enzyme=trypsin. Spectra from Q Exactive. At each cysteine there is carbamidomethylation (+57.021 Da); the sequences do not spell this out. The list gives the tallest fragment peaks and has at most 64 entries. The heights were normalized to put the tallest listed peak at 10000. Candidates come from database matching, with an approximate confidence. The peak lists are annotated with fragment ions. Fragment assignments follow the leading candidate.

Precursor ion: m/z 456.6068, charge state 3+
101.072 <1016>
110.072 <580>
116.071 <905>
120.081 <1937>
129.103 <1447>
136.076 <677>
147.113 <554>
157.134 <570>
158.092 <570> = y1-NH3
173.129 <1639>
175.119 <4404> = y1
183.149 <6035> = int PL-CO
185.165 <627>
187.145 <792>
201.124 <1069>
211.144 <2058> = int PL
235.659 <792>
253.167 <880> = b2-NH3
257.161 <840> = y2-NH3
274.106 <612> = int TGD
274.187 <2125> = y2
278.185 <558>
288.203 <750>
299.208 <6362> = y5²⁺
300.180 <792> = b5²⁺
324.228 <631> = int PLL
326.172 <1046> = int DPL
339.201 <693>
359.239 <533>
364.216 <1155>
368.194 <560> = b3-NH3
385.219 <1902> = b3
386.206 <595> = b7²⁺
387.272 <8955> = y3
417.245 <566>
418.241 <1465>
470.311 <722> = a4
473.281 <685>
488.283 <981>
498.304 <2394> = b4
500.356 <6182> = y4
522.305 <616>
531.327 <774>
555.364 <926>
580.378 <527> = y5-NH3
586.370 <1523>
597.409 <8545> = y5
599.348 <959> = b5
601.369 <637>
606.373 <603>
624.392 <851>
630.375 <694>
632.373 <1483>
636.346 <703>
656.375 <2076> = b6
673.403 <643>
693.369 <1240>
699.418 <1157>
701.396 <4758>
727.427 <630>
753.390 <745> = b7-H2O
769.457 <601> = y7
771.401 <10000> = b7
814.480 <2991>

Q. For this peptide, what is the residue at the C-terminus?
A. Arginine, i.e. R.

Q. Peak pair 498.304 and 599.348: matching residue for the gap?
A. A difference of 101.044 is observed; it matches threonine (T), residue mass 101.048.

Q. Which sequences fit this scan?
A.
* LRDITGDPLLVR (confident, 99%)

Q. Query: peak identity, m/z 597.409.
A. Peak m/z 597.409 -> y5: the last 5 residues (PLLVR), charge 1+.

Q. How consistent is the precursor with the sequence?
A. Expected m/z 456.6050; deviation +3.9 ppm.

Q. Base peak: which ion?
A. Assignment for m/z 771.401: b7, i.e. the first 7 residues (LRDITGD), charge 1+.